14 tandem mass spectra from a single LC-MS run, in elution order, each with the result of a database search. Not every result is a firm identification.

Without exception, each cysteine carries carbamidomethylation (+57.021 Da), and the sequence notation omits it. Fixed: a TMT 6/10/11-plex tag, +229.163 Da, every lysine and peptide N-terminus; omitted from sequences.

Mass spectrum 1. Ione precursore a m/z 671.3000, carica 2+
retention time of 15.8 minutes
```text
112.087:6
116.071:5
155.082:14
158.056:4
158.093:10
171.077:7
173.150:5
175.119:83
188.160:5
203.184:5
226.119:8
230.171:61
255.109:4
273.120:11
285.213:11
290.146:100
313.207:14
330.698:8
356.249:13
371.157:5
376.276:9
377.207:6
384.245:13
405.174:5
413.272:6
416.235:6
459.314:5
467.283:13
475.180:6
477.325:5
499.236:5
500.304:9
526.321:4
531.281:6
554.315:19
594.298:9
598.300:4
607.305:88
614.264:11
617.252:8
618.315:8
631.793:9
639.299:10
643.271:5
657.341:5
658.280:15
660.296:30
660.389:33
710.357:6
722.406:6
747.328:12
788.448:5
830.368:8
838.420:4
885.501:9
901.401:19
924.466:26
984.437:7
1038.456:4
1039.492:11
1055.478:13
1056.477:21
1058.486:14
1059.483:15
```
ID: M(+15.99)AM(+15.99)SPASDDR (highly likely)
Elemental formula: C49[13C]4H89N14[15N]O21S2
Monoisotopic mass: 1340.5903 Da
Backbone bonds with an ion: 6 of 9
From protein: Glypican-1 (Gpc1, Q9QZF2)
Residues: 404-413
Observed mass: 1340.585 Da
Residues whose order the peaks leave open: A2-M3, P5-S7
Fragment ions:
- 175.119: y1
- 290.146: y2
- 405.174: y3
- 660.296: y6
- 747.328: y7
- 377.207: b1
- 158.093: y1-NH3
- 273.120: y2-NH3
- 475.180: y4-NH3
- 643.271: y6-NH3
- 830.368: y8-CH4SO
- 901.401: y9-CH4SO
- 384.245: b2-CH4SO
- 531.281: b3-CH4SO
- 618.315: b4-CH4SO
- 371.157: PASD internal
- 112.087: R-NH3 immonium
- 230.171: intact tag

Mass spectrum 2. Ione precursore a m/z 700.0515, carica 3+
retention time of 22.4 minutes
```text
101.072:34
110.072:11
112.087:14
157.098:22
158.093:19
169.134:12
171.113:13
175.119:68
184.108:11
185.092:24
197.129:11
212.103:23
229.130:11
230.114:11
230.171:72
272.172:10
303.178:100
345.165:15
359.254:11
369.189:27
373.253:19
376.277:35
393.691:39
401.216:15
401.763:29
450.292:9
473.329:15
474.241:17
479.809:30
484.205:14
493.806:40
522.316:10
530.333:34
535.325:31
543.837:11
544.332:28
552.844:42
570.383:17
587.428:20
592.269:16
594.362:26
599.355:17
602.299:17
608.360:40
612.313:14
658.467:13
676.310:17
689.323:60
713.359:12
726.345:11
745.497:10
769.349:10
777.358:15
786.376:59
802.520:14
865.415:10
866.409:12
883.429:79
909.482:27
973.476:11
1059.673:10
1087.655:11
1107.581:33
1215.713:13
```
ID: KASGPSTQPPPSSDGAR (almost certain)
Elemental formula: C83[13C]8H150N24[15N]2O30
Monoisotopic mass: 2097.1220 Da
Backbone bonds with an ion: 13 of 16
From protein: Inactive phospholipid phosphatase 7 (Plpp7, Q91WB2)
Residues: 41-57
Observed mass: 2097.133 Da
Residues whose order the peaks leave open: S12-D14, G15-A16
Fragment ions:
- 175.119: y1
- 303.178: y3
- 592.269: y6
- 689.323: y7
- 345.165: y7^2
- 786.376: y8
- 393.691: y8^2
- 883.429: y9
- 587.428: b1
- 658.467: b2
- 745.497: b3
- 373.253: b3^2
- 802.520: b4
- 401.763: b4^2
- 450.292: b5^2
- 493.806: b6^2
- 1087.655: b7
- 544.332: b7^2
- 1215.713: b8
- 608.360: b8^2
- 158.093: y1-NH3
- 229.130: y2-NH3
- 769.349: y8-NH3
- 865.415: y9-H2O
- 866.409: y9-NH3
- 535.325: b7-H2O^2
- 599.355: b8-H2O^2
- 157.098: PS-CO internal
- 185.092: PS internal
- 212.103: TQ-H2O internal
- 230.114: TQ internal
- 484.205: PPSSD internal
- 101.072: Q immonium
- 112.087: R-NH3 immonium
- 230.171: intact tag

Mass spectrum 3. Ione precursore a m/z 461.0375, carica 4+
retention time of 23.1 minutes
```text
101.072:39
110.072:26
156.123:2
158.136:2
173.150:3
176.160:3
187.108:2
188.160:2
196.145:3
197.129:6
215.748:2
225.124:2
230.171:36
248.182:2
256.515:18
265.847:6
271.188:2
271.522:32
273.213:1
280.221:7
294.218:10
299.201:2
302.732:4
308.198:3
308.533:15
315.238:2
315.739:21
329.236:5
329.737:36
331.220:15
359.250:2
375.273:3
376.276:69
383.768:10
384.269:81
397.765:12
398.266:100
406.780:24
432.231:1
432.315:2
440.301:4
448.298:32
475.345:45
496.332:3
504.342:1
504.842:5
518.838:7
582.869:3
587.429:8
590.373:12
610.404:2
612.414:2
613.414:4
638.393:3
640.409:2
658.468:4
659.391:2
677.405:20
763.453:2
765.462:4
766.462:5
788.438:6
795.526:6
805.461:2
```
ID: KAHQLQSDVK (almost certain)
Elemental formula: C73[13C]12H144N19[15N]3O22
Monoisotopic mass: 1840.1139 Da
Backbone bonds with an ion: 9 of 9
From protein: Nebulin-related-anchoring protein (Nrap, Q80XB4)
Residues: 1642-1651
Observed mass: 1840.121 Da
Residues whose order the peaks leave open: none
Fragment ions:
- 376.276: y1
- 475.345: y2
- 590.373: y3
- 677.405: y4
- 805.461: y5
- 587.429: b1
- 294.218: b1^2
- 658.468: b2
- 329.737: b2^2
- 795.526: b3
- 398.266: b3^2
- 265.847: b3^3
- 308.533: b4^3
- 518.838: b5^2
- 582.869: b6^2
- 359.250: y1-NH3
- 659.391: y4-H2O
- 788.438: y5-NH3
- 101.072: Q immonium
- 110.072: H immonium
- 230.171: intact tag

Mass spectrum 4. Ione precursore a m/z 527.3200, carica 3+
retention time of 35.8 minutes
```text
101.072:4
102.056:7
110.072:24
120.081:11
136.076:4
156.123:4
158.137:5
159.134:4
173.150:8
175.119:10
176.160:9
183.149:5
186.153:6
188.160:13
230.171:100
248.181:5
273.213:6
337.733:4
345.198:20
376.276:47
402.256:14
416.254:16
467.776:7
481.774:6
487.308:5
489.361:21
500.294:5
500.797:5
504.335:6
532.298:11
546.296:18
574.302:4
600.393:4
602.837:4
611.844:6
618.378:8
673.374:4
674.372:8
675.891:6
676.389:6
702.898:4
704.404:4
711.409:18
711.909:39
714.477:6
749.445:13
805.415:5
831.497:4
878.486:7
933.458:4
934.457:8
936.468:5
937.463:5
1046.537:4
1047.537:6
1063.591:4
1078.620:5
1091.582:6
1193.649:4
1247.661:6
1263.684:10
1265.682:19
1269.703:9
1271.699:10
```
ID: DKEMELK (almost certain)
Elemental formula: C61[13C]12H125N12[15N]3O20S
Monoisotopic mass: 1578.9260 Da
Backbone bonds with an ion: 6 of 6
From protein: Homer protein homolog 2 (Homer2, Q9QWW1)
Residues: 262-268
Observed mass: 1578.938 Da
Residues whose order the peaks leave open: none
Fragment ions:
- 376.276: y1
- 489.361: y2
- 749.445: y4
- 878.486: y5
- 618.378: y6^2
- 345.198: b1
- 831.497: b3
- 416.254: b3^2
- 481.774: b4^2
- 1091.582: b5
- 546.296: b5^2
- 602.837: b6^2
- 600.393: y3-H2O
- 1063.591: a5
- 102.056: E immonium
- 230.171: intact tag

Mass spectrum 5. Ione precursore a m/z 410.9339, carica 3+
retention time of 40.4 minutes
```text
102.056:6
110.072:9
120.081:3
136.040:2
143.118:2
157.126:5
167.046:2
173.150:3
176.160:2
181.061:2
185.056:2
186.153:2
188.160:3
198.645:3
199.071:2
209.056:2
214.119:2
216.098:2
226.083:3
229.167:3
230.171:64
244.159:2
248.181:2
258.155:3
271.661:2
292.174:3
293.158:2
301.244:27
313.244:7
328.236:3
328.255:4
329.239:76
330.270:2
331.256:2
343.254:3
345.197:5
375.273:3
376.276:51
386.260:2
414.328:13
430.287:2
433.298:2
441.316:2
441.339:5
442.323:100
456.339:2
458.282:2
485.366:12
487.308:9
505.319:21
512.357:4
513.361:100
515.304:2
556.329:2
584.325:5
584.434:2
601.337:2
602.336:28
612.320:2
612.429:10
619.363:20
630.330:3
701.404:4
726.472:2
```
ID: VIAVNEK (almost certain)
Elemental formula: C50[13C]8H101N11[15N]2O15
Monoisotopic mass: 1229.7749 Da
Backbone bonds with an ion: 6 of 6
Observed mass: 1229.780 Da
Residues whose order the peaks leave open: none
Fragment ions:
- 376.276: y1
- 505.319: y2
- 619.363: y3
- 329.239: b1
- 442.323: b2
- 513.361: b3
- 612.429: b4
- 726.472: b5
- 487.308: y2-H2O
- 244.159: y2-H2O^2
- 602.336: y3-NH3
- 701.404: y4-NH3
- 301.244: a1
- 414.328: a2
- 485.366: a3
- 584.434: a4
- 214.119: VN internal
- 102.056: E immonium
- 230.171: intact tag

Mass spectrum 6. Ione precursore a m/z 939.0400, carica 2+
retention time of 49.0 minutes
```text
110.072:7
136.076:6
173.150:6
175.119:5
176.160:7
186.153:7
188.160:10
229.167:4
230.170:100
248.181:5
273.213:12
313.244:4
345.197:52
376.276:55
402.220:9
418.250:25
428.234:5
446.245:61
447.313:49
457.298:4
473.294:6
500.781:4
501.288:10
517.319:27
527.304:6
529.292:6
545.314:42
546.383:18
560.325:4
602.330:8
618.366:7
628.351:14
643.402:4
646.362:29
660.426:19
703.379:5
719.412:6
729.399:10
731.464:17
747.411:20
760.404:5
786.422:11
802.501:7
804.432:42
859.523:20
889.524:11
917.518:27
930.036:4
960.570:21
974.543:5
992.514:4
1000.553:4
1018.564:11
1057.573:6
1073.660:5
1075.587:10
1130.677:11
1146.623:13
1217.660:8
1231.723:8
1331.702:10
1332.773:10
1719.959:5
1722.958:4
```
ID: DTVTTGLTGAANVAK (highly likely)
Elemental formula: C75[13C]8H143N19[15N]2O27
Monoisotopic mass: 1876.0671 Da
Backbone bonds with an ion: 14 of 14
From protein: Perilipin-4 (Plin4, O88492)
Residues: 957-971
Observed mass: 1876.065 Da
Residues whose order the peaks leave open: none
Fragment ions:
- 376.276: y1
- 447.313: y2
- 546.383: y3
- 660.426: y4
- 731.464: y5
- 802.501: y6
- 859.523: y7
- 960.570: y8
- 1073.660: y9
- 1130.677: y10
- 1231.723: y11
- 1332.773: y12
- 345.197: b1
- 446.245: b2
- 545.314: b3
- 646.362: b4
- 747.411: b5
- 804.432: b6
- 917.518: b7
- 1018.564: b8
- 1075.587: b9
- 1146.623: b10
- 1217.660: b11
- 1331.702: b12
- 643.402: y4-NH3
- 428.234: b2-H2O
- 527.304: b3-H2O
- 628.351: b4-H2O
- 729.399: b5-H2O
- 786.422: b6-H2O
- 1000.553: b8-H2O
- 1057.573: b9-H2O
- 418.250: a2
- 517.319: a3
- 618.366: a4
- 719.412: a5
- 889.524: a7
- 930.036: precursor-H2O^2
- 230.170: intact tag

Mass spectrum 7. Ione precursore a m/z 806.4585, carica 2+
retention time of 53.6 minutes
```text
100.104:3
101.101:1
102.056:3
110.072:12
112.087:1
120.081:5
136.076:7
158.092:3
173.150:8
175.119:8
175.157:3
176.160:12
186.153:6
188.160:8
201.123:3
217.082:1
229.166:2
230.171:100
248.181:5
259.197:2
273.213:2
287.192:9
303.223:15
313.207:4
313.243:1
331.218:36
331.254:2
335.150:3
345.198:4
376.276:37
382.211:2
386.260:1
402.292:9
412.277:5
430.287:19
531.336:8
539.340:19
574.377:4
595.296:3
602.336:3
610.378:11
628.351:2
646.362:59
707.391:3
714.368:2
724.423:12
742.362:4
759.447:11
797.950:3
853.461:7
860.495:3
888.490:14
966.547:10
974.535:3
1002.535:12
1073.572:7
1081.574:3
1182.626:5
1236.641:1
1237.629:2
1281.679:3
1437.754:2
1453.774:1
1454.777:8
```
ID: TVTDLENAYK (almost certain)
Elemental formula: C66[13C]8H120N14[15N]2O23
Monoisotopic mass: 1610.8921 Da
Backbone bonds with an ion: 9 of 9
From protein: Beta-hexosaminidase subunit beta (Hexb, P20060)
Residues: 497-506
Observed mass: 1610.902 Da
Residues whose order the peaks leave open: none
Fragment ions:
- 376.276: y1
- 539.340: y2
- 610.378: y3
- 724.423: y4
- 853.461: y5
- 966.547: y6
- 1081.574: y7
- 1182.626: y8
- 331.218: b1
- 430.287: b2
- 531.336: b3
- 646.362: b4
- 759.447: b5
- 888.490: b6
- 1002.535: b7
- 1073.572: b8
- 1236.641: b9
- 707.391: y4-NH3
- 412.277: b2-H2O
- 628.351: b4-H2O
- 303.223: a1
- 402.292: a2
- 860.495: a6
- 974.535: a7
- 797.950: precursor-NH3^2
- 201.123: VT internal
- 217.082: TD internal
- 102.056: E immonium
- 136.076: Y immonium
- 230.171: intact tag

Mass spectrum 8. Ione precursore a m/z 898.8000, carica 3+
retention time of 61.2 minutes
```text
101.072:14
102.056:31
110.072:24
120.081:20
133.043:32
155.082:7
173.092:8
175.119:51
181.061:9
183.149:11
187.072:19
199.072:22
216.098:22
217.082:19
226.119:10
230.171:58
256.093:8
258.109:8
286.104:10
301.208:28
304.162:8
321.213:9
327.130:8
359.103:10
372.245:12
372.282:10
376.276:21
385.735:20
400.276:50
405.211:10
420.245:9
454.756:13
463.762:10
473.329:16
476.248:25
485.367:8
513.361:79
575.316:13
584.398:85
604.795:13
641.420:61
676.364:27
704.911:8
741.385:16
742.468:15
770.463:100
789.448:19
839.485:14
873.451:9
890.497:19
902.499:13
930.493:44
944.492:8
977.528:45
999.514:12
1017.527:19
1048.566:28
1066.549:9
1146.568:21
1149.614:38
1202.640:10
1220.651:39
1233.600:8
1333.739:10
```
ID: AVIAGECSESQLATASTLTVATER (almost certain)
Elemental formula: C109[13C]4H193N30[15N]O42S
Monoisotopic mass: 2693.3745 Da
Backbone bonds with an ion: 23 of 23
From protein: Xin actin-binding repeat-containing protein 2 (Xirp2, Q4U4S6)
Residues: 2359-2382
Observed mass: 2693.378 Da
Residues whose order the peaks leave open: none
Fragment ions:
- 175.119: y1
- 304.162: y2
- 405.211: y3
- 476.248: y4
- 575.316: y5
- 676.364: y6
- 789.448: y7
- 890.497: y8
- 977.528: y9
- 1048.566: y10
- 1149.614: y11
- 1220.651: y12
- 1333.739: y13
- 301.208: b1
- 400.276: b2
- 513.361: b3
- 584.398: b4
- 641.420: b5
- 770.463: b6
- 930.493: b7
- 1017.527: b8
- 1146.568: b9
- 1233.600: b10
- 1202.640: y12-H2O
- 999.514: b8-H2O
- 372.282: a2
- 485.367: a3
- 742.468: a6
- 902.499: a7
- 155.082: AT-H2O internal
- 173.092: AT internal
- 187.072: GE internal
- 199.072: SE-H2O internal
- 216.098: SQ internal
- 217.082: SE internal
- 258.109: AGE internal
- 101.072: Q immonium
- 102.056: E immonium
- 133.043: C(cam) immonium
- 230.171: intact tag

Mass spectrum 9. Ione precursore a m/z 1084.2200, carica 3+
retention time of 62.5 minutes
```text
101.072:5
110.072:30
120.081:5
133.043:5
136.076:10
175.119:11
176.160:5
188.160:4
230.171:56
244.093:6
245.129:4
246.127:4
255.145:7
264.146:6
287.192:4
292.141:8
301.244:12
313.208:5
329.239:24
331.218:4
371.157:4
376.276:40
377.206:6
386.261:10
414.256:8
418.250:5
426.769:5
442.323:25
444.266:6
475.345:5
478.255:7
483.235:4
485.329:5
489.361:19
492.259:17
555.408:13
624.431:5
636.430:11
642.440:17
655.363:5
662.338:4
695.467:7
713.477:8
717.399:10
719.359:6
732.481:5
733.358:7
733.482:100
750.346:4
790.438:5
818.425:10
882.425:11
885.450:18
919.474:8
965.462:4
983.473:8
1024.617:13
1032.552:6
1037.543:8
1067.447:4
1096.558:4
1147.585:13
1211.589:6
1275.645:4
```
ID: M(+15.99)TPSGYTLDQCIQTGVDNPGHPFIK (almost certain)
Elemental formula: C137[13C]8H226N34[15N]2O44S2
Monoisotopic mass: 3249.6204 Da
Backbone bonds with an ion: 13 of 24
From protein: Creatine kinase S-type, mitochondrial (Ckmt2, Q6P8J7)
Residues: 80-104
Observed mass: 3249.638 Da
Residues whose order the peaks leave open: P3-S4, Q10-N18, P19-H21
Fragment ions:
- 376.276: y1
- 489.361: y2
- 636.430: y3
- 733.482: y4
- 1024.617: y7
- 377.206: b1
- 478.255: b2
- 662.338: b4
- 719.359: b5
- 882.425: b6
- 983.473: b7
- 1096.558: b8
- 1211.589: b9
- 414.256: b2-CH4SO
- 655.363: b5-CH4SO
- 818.425: b6-CH4SO
- 919.474: b7-CH4SO
- 965.462: b7-H2O
- 1032.552: b8-CH4SO
- 1147.585: b9-CH4SO
- 1275.645: b10-CH4SO
- 244.093: DQ internal
- 245.129: PF internal
- 292.141: PGH internal
- 101.072: Q immonium
- 110.072: H immonium
- 120.081: F immonium
- 133.043: C(cam) immonium
- 136.076: Y immonium
- 230.171: intact tag

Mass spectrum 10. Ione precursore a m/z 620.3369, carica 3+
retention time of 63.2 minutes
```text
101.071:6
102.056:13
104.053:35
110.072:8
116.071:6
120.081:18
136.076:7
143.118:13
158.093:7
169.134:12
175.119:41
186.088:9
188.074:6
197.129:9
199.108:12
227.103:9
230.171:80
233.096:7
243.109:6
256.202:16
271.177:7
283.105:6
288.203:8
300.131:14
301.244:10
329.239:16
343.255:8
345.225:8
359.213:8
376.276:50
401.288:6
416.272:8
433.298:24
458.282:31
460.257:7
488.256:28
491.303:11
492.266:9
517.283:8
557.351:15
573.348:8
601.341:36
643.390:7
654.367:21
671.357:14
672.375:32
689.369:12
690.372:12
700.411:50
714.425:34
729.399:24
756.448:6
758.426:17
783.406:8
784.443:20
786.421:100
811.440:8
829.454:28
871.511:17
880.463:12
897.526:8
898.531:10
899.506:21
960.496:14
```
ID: VEVDGGIMEGGGQILR (almost certain)
Elemental formula: C76[13C]4H136N21[15N]O26S
Monoisotopic mass: 1857.9821 Da
Backbone bonds with an ion: 13 of 15
From protein: RNA 3'-terminal phosphate cyclase (RtcA, Q9D7H3)
Residues: 6-21
Observed mass: 1857.989 Da
Residues whose order the peaks leave open: G11-Q13
Fragment ions:
- 175.119: y1
- 288.203: y2
- 401.288: y3
- 643.390: y6
- 700.411: y7
- 829.454: y8
- 960.496: y9
- 329.239: b1
- 458.282: b2
- 557.351: b3
- 672.375: b4
- 729.399: b5
- 786.421: b6
- 899.506: b7
- 158.093: y1-NH3
- 271.177: y2-NH3
- 811.440: y8-H2O
- 654.367: b4-H2O
- 301.244: a1
- 758.426: a6
- 871.511: a7
- 186.088: GQ internal
- 243.109: GGQ internal
- 300.131: GGGQ internal
- 101.071: Q immonium
- 102.056: E immonium
- 104.053: M immonium
- 230.171: intact tag
Looks chimeric with: EEIIPVAPEYDK (3+, m/z 621.02): y1 376.276, b2 488.256, y2 491.303, b3 601.341, b4 714.425, y4 783.406, y5 880.463

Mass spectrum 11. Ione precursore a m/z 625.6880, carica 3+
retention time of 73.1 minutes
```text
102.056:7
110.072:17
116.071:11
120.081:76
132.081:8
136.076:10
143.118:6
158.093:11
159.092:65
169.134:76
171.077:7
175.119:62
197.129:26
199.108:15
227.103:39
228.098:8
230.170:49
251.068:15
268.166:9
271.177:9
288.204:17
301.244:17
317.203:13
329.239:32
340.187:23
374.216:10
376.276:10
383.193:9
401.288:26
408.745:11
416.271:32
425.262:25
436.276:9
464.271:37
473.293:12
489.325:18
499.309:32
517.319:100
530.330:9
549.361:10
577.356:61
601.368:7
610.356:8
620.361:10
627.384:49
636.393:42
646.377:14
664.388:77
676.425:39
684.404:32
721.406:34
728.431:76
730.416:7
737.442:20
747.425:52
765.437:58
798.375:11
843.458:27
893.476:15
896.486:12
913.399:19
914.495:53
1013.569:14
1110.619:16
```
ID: VSTFTPVADTPELLR (almost certain)
Elemental formula: C82[13C]4H140N19[15N]O26
Monoisotopic mass: 1874.0352 Da
Backbone bonds with an ion: 14 of 14
From protein: Nebulin-related-anchoring protein (Nrap, Q80XB4)
Residues: 199-213
Observed mass: 1874.042 Da
Residues whose order the peaks leave open: none
Fragment ions:
- 175.119: y1
- 288.204: y2
- 401.288: y3
- 530.330: y4
- 627.384: y5
- 728.431: y6
- 843.458: y7
- 914.495: y8
- 1013.569: y9
- 1110.619: y10
- 329.239: b1
- 416.271: b2
- 517.319: b3
- 664.388: b4
- 765.437: b5
- 158.093: y1-NH3
- 271.177: y2-NH3
- 610.356: y5-NH3
- 896.486: y8-H2O
- 499.309: b3-H2O
- 646.377: b4-H2O
- 747.425: b5-H2O
- 301.244: a1
- 489.325: a3
- 636.393: a4
- 737.442: a5
- 169.134: PV-CO internal
- 197.129: PV internal
- 199.108: TP internal
- 227.103: PE internal
- 268.166: PVA internal
- 340.187: PEL internal
- 383.193: PVAD internal
- 102.056: E immonium
- 120.081: F immonium
- 230.170: intact tag
Looks chimeric with: SFLVWVNEEDHLR (3+, m/z 625.00): y3 425.262, b2 464.271, b3 577.356, b4 676.425, y6 798.375

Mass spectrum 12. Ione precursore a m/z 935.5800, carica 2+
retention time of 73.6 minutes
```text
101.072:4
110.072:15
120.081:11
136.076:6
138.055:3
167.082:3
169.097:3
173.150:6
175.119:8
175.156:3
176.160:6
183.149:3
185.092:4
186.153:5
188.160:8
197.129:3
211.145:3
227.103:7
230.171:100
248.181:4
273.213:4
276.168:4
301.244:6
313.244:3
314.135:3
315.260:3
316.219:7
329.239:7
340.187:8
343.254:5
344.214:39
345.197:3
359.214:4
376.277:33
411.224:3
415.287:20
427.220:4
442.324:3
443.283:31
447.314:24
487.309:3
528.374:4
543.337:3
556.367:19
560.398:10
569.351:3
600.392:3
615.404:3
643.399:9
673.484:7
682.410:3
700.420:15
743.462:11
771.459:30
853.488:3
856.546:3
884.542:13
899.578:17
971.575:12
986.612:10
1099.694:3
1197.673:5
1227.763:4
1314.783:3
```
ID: NVLSGAISPELIAK (almost certain)
Elemental formula: C79[13C]8H150N18[15N]2O24
Monoisotopic mass: 1869.1341 Da
Backbone bonds with an ion: 12 of 13
From protein: Transcription elongation factor A protein 3 (Tcea3, P23881)
Residues: 255-268
Observed mass: 1869.145 Da
Residues whose order the peaks leave open: P9-E10
Fragment ions:
- 376.277: y1
- 447.314: y2
- 560.398: y3
- 673.484: y4
- 899.578: y6
- 986.612: y7
- 1099.694: y8
- 1227.763: y10
- 1314.783: y11
- 344.214: b1
- 443.283: b2
- 556.367: b3
- 643.399: b4
- 700.420: b5
- 771.459: b6
- 884.542: b7
- 971.575: b8
- 1197.673: b10
- 682.410: b5-H2O
- 316.219: a1
- 415.287: a2
- 528.374: a3
- 615.404: a4
- 743.462: a6
- 856.546: a7
- 167.082: SP-H2O internal
- 185.092: SP internal
- 227.103: PE internal
- 314.135: SPE internal
- 340.187: PEL internal
- 427.220: ISPE internal
- 230.171: intact tag

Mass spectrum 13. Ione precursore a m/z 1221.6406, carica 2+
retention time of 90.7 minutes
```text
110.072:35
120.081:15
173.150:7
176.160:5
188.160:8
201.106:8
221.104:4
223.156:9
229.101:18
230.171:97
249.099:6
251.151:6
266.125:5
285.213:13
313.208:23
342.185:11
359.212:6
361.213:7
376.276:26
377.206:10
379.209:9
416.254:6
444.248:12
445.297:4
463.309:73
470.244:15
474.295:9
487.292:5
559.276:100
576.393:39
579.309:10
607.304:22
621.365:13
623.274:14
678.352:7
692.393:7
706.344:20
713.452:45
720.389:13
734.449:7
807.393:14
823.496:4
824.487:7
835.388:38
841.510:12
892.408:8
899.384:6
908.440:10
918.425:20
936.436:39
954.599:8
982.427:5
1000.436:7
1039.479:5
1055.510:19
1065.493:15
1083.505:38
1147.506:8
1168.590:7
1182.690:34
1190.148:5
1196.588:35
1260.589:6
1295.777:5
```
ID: M(+15.99)MDFETFLPMLQHISK (about even) or MM(+15.99)DFETFLPMLQHISK (about even)
The site of the modification is ambiguous.
From protein: Myosin light chain 3 (Myl3, P09542)
Residues: 117-132
Observed mass: 2441.267 Da
Fragment ions (top candidate):
- 376.276: y1
- 463.309: y2
- 576.393: y3
- 713.452: y4
- 841.510: y5
- 954.599: y6
- 1182.690: y8
- 1295.777: y9
- 377.206: b1
- 623.274: b3
- 899.384: b5
- 1000.436: b6
- 1147.506: b7
- 1260.589: b8
- 445.297: y2-H2O
- 823.496: y5-H2O
- 824.487: y5-NH3
- 444.248: b2-CH4SO
- 559.276: b3-CH4SO
- 706.344: b4-CH4SO
- 835.388: b5-CH4SO
- 936.436: b6-CH4SO
- 982.427: b6-H2O
- 1083.505: b7-CH4SO
- 1196.588: b8-CH4SO
- 342.185: LPM internal
- 379.209: LQH internal
- 470.244: PMLQ internal
- 607.304: PMLQH internal
- 720.389: PMLQHI internal
- 110.072: H immonium
- 120.081: F immonium
- 230.171: intact tag

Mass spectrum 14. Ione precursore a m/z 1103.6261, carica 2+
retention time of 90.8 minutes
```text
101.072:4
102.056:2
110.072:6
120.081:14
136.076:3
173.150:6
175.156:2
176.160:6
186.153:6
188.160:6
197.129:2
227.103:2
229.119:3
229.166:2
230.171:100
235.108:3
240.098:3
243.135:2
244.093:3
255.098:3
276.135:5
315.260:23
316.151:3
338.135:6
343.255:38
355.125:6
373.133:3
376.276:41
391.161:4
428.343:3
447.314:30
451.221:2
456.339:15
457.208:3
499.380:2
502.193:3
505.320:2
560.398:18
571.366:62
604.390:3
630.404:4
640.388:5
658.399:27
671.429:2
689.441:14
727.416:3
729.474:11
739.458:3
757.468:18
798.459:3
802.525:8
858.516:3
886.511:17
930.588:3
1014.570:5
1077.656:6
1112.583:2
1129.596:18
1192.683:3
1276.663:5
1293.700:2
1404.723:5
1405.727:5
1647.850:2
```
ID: LLDSVEQDFQLEIAK (almost certain)
Elemental formula: C94[13C]8H166N20[15N]2O31
Monoisotopic mass: 2205.2298 Da
Backbone bonds with an ion: 14 of 14
From protein: Twinfilin-2 (Twf2, Q9Z0P5)
Residues: 279-293
Observed mass: 2205.238 Da
Residues whose order the peaks leave open: none
Fragment ions:
- 376.276: y1
- 447.314: y2
- 560.398: y3
- 689.441: y4
- 802.525: y5
- 930.588: y6
- 1077.656: y7
- 1192.683: y8
- 343.255: b1
- 456.339: b2
- 571.366: b3
- 658.399: b4
- 757.468: b5
- 886.511: b6
- 1014.570: b7
- 1129.596: b8
- 1276.663: b9
- 1404.723: b10
- 671.429: y4-H2O
- 640.388: b4-H2O
- 739.458: b5-H2O
- 315.260: a1
- 428.343: a2
- 630.404: a4
- 729.474: a5
- 858.516: a6
- 229.119: LD internal
- 243.135: LE internal
- 244.093: QD internal
- 276.135: FQ internal
- 316.151: LDS internal
- 355.125: EQD-H2O internal
- 373.133: EQD internal
- 391.161: QDF internal
- 101.072: Q immonium
- 102.056: E immonium
- 120.081: F immonium
- 230.171: intact tag
- 1405.727: b10 13C

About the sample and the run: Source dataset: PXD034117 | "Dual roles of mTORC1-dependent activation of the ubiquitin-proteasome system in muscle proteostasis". Taxon: Mus musculus. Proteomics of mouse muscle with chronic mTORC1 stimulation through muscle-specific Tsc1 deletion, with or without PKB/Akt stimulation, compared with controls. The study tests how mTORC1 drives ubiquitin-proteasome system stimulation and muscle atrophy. The sample: material: skeletal muscle. Protease for the digest: trypsin. MS/MS acquired on Q Exactive HF.